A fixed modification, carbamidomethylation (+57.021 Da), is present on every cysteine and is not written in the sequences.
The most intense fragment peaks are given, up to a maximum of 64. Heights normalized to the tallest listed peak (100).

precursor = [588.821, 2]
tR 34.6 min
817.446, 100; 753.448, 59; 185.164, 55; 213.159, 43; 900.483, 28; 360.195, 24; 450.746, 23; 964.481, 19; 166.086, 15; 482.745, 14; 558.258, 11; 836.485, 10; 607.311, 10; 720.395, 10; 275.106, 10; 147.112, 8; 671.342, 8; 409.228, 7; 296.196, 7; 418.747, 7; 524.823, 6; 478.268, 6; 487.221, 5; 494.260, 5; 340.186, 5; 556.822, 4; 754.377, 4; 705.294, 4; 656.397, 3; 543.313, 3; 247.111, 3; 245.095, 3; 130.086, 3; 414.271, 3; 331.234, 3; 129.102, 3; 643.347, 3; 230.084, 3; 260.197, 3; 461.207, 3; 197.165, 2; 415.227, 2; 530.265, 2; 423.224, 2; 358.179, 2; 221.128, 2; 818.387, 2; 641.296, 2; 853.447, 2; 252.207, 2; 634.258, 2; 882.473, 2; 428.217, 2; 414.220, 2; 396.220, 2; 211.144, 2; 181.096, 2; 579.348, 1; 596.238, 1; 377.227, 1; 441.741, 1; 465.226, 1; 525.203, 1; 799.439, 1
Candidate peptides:
- LVM(+15.99)PLEM(+15.99)AIK (0.99)
Chemical formula: C52H93N11O15S2; Theoretical neutral mass: 1175.6294 Da; Explained intensity: 83%; Bond coverage: 8 of 9; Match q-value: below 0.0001; From protein: NADH-quinone oxidoreductase subunit I (nuoI, A5FKJ9); Position in protein: 164-173; Species: Flavobacterium johnsoniae; Observed mass: 1175.627 Da; Order not shown by the fragments: L1-V2
Fragment annotation: 129.102 (y1-18) | 130.086 (y1-17) | 147.112 (y1) | 185.164 (a2) | 211.144 (PL internal) | 213.159 (b2) | 245.095 (M(+15.99)P internal) | 247.111 (VM(+15.99) internal) | 260.197 (y2) | 296.196 (b3-64) | 331.234 (y3) | 340.186 (PLE internal) | 358.179 (M(+15.99)PL internal) | 360.195 (b3) | 377.227 (y7-64(2+)) | 409.228 (y7(2+)) | 414.271 (y4-64) | 450.746 (y8-64(2+)) | 461.207 (LEM(+15.99)A internal) | 478.268 (y4) | 482.745 (y8(2+)) | 487.221 (M(+15.99)PLE internal) | 543.313 (y5-64) | 556.822 (precursor-64(2+)) | 558.258 (PLEM(+15.99)A internal) | 607.311 (y5) | 656.397 (y6-64) | 671.342 (PLEM(+15.99)AI internal) | 720.395 (y6) | 753.448 (y7-64) | 799.439 (y7-18) | 817.446 (y7) | 853.447 (b8-64) | 900.483 (y8-64) | 964.481 (y8)

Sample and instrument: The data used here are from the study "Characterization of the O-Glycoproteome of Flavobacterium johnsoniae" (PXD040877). The sample under study is from Flavobacterium johnsoniae UW101. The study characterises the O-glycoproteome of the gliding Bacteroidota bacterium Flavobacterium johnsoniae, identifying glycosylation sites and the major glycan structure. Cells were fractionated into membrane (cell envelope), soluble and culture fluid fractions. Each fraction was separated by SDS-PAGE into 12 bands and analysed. Enzyme: trypsin. Measurements were performed with Orbitrap Fusion Lumos as the instrument.